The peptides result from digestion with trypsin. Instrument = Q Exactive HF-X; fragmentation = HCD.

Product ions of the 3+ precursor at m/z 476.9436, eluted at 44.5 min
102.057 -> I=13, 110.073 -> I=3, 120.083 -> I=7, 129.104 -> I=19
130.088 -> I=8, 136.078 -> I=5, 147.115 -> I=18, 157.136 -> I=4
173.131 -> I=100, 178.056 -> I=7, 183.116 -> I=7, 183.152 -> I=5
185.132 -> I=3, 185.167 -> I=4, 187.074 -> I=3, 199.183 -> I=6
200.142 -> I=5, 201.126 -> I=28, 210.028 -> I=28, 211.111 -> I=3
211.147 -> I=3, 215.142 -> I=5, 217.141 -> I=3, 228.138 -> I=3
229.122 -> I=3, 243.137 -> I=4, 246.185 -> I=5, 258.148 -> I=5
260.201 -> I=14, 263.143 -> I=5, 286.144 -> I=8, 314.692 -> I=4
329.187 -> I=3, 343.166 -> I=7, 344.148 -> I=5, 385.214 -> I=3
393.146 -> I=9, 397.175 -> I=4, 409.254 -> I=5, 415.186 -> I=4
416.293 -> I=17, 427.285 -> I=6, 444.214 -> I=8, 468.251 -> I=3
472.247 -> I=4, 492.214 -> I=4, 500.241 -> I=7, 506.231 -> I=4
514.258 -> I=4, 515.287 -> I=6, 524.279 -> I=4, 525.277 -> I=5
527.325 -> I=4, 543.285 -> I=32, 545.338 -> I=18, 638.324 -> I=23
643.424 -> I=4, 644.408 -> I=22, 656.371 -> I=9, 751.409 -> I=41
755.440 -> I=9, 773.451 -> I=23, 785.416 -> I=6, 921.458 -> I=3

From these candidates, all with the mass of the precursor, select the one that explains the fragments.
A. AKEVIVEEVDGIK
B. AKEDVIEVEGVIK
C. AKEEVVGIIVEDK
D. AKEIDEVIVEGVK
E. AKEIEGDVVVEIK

Choice B, AKEDVIEVEGVIK. Tally of matched b and y ions: 4 for A, 12 for B, 5 for C, 6 for D and 4 for E.

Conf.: secure
Labelled peaks:
| m/z | ion |
|---|---|
| 147.115 | y1 |
| 260.201 | y2 |
| 416.293 | y4 |
| 545.338 | y5 |
| 644.408 | y6 |
| 773.451 | y7 |
| 200.142 | b2 |
| 329.187 | b3 |
| 444.214 | b4 |
| 543.285 | b5 |
| 656.371 | b6 |
| 785.416 | b7 |
| 129.104 | y1-H2O |
| 130.088 | y1-NH3 |
| 527.325 | y5-H2O |
| 755.440 | y7-H2O |
| 183.116 | b2-NH3 |
| 525.277 | b5-H2O |
| 263.143 | b5-H2O++ |
| 515.287 | a5 |
| 286.144 | internal VEG |
| 344.148 | internal EDV |
| 385.214 | internal VEGV |
| 415.186 | internal EVEG |
| 472.247 | internal KEDV |
| 102.057 | E immonium |